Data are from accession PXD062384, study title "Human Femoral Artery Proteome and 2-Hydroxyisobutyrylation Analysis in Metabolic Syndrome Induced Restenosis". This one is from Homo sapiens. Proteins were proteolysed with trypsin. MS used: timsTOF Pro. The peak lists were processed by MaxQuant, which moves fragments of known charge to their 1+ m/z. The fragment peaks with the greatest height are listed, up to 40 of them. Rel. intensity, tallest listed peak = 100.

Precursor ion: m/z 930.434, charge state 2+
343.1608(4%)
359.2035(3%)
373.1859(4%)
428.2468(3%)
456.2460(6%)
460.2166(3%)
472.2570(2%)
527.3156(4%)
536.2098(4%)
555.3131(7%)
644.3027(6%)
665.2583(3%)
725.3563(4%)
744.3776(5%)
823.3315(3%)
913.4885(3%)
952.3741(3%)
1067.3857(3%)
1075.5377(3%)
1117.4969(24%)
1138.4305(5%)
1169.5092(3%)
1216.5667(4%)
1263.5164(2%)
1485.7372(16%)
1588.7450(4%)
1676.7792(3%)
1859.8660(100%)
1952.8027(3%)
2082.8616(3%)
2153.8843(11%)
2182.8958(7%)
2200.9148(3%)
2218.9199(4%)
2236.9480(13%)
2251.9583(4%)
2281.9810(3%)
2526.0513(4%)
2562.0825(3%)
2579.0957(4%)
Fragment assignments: 359.20: y3, 1117.50: y10, 1216.57: y11, 1588.75: y14, 644.30: b6, 725.36: b7-H2O, 1859.87: prec
Putative IDs:
- PSSPFQVPVTEGC(+57.02)DPSR: high
Mods: carbamidomethylation on C13
Elemental formula: C79H122N22O28S
Calculated monoisotopic mass: 1858.8520 Da
Share of listed intensity explained: 49%
Bond coverage: 4 of 16
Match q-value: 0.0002
Observed mass: 1858.853 Da
Specificity: one end was not made by the enzyme
Order taken from the database: P1-S3, P4-Q6, P8-D14, P15-R17